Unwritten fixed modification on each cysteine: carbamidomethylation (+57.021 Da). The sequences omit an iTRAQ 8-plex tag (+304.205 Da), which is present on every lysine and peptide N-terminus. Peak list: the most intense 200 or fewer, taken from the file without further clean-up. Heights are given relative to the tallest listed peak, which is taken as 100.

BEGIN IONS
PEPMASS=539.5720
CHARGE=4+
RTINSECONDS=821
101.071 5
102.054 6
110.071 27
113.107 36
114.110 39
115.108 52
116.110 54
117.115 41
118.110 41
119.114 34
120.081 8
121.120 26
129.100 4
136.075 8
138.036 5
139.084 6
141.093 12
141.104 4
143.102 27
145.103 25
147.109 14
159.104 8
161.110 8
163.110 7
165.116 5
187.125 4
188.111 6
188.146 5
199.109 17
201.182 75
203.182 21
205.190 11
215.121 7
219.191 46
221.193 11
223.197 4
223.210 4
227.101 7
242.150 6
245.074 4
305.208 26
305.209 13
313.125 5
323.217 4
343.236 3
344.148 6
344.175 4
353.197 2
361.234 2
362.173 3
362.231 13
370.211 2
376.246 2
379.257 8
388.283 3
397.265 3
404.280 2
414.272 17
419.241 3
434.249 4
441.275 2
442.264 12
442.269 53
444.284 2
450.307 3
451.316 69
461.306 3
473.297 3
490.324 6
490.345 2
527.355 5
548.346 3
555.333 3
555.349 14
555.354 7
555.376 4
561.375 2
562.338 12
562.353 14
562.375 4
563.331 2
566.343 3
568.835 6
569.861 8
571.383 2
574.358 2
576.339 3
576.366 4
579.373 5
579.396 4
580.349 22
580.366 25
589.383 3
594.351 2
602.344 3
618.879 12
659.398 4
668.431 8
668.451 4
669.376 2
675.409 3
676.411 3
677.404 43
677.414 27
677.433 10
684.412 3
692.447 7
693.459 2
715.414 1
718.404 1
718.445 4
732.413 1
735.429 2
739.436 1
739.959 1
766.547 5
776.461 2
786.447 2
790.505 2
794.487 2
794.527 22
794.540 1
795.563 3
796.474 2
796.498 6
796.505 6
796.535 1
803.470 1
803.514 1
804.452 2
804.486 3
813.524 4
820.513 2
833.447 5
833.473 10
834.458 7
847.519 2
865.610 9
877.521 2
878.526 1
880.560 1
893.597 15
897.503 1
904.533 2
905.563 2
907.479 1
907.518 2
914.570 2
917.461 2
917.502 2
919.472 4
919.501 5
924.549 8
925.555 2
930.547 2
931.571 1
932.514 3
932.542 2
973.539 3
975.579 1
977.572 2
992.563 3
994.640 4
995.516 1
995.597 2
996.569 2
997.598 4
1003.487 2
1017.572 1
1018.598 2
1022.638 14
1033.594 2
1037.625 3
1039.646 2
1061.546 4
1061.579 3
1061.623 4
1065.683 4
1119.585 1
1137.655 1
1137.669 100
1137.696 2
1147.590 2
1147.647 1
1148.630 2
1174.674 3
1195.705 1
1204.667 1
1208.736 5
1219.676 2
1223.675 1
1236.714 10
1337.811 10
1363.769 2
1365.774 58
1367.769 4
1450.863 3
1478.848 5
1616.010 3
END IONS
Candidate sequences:
  GKVEDVELPEK - firm
Mods: only the fixed ones | Calculated mass: 2154.2664 Da | Precursor mass error: -3.5 ppm | Backbone bonds with an ion: 10 of 10 | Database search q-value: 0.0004 | From protein: type I protein arginine methyltransferase (Ahy_A04g020799, A0A445DIK1) | Species: Arachis hypogaea | Observed mass: 2154.259 Da | Residues the ladder does not order: none
Interpreted peaks: 102.054 imm(E) | 113.107 reporter | 114.110 reporter | 115.108 reporter | 116.110 reporter | 117.115 reporter | 118.110 reporter | 119.114 reporter | 121.120 reporter | 305.209 intact tag | 362.231 b1 | 451.316 y1 | 562.353 y2-H2O | 563.331 y2-NH3 | 580.366 y2 | 618.879 b6²⁺ | 659.398 y3-H2O | 677.414 y3 | 794.527 b2 | 865.610 a3 | 893.597 b3 | 994.640 a4 | 1018.598 y6 | 1022.638 b4 | 1137.669 b5 | 1208.736 a6 | 1236.714 b6 | 1365.774 b7 | 1450.863 a8 | 1478.848 b8
Looks chimeric with: HILQQLQK, 3+, precursor 539.34. Ions: 555.354 b2 | 579.373 y2 | 668.431 b3 | 796.498 b4 | 820.513 y4 | 924.549 b5

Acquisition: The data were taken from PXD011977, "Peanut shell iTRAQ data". Sample source (organism): Arachis hypogaea. Experimental condition: run type: fraction series; material: shell; extract: high-pH reversed-phase peptide fraction; itraq channels: mixed treatment conditions. Peptides were produced with trypsin as the protease. Instrument used: TripleTOF 5600.